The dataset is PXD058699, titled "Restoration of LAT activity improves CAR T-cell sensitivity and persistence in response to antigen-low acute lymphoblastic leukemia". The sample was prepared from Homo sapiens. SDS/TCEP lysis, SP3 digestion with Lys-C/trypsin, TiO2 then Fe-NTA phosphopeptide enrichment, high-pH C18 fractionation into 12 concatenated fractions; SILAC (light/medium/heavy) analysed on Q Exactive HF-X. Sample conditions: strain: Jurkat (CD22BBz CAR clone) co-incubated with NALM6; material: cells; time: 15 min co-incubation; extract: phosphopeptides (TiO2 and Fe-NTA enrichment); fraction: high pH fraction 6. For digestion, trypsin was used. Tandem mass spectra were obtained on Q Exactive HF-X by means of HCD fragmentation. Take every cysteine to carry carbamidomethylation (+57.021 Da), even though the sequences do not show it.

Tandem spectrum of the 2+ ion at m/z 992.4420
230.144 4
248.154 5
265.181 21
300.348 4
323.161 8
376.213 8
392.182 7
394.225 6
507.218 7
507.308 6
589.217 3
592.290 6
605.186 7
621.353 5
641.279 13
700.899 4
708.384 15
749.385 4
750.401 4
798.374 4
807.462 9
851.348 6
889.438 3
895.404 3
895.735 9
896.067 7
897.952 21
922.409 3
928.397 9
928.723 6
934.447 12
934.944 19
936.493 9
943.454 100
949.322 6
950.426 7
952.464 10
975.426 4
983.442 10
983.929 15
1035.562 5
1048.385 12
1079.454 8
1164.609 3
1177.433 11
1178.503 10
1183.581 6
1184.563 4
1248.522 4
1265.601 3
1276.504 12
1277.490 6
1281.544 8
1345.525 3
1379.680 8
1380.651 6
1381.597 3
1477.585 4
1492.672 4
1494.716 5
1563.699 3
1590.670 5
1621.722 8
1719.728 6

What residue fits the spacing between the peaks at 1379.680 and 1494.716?
Subtraction gives 115.036, which matches the residue mass of aspartate (D) (115.027).

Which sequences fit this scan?
1. R(+6)CS(ph)DNTEVEVSNLENK(+4): 99%

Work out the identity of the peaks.
y2-NH3+	248.154
y2+	265.181
b2+	323.161
y3-H2O+	376.213
b3-H3PO4+	392.182
y3+	394.225
y4+	507.308
b9++	589.217
b4+	605.186
y5+	621.353
y6+	708.384
y7+	807.462
b7-H3PO4+	851.348
y8+	936.493
p-H3PO4++	943.454
b7+	949.322
b8-H3PO4+	950.426
p-H2O++	983.442
p-NH3++	983.929
y9+	1035.562
b8+	1048.385
b9-H3PO4+	1079.454
y10+	1164.609
b9+	1177.433
b10-H3PO4+	1178.503
b10+	1276.504
b11-H2O+	1345.525
y12+	1379.680
b12+	1477.585
b13-H3PO4+	1492.672
y13+	1494.716
b13+	1590.670
b14-H3PO4+	1621.722
b14+	1719.728